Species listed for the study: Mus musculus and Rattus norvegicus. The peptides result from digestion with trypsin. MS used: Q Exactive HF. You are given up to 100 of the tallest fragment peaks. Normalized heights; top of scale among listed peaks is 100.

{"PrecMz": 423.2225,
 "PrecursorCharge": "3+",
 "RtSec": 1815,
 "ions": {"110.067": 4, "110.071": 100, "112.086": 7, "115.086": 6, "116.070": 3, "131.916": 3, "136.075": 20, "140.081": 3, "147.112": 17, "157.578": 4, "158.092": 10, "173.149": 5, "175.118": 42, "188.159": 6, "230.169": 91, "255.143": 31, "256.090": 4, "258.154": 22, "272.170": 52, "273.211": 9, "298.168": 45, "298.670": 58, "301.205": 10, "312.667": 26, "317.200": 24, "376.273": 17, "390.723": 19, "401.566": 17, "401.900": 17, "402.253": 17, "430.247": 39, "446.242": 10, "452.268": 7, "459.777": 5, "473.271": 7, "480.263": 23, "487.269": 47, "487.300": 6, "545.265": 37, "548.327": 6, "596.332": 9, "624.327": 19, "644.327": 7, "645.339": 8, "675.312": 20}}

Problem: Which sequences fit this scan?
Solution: [TMT6plex]-AEGHVGSEPR
Est. probability: 99%

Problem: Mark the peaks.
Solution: 110.071 -> immonium H; 112.086 -> immonium R-NH3; 158.092 -> y1-NH3; 175.118 -> y1; 230.169 -> intact tag; 255.143 -> y2-NH3; 272.170 -> y2; 273.211 -> a1; 301.205 -> b1; 312.667 -> b4^2+; 402.253 -> a2; 430.247 -> b2; 487.269 -> b3; 545.265 -> y5; 596.332 -> a4; 624.327 -> b4; 644.327 -> y6

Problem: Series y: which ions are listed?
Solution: y1, y2, y5 and y6.

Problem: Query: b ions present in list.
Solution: b1, b2, b3 and b4.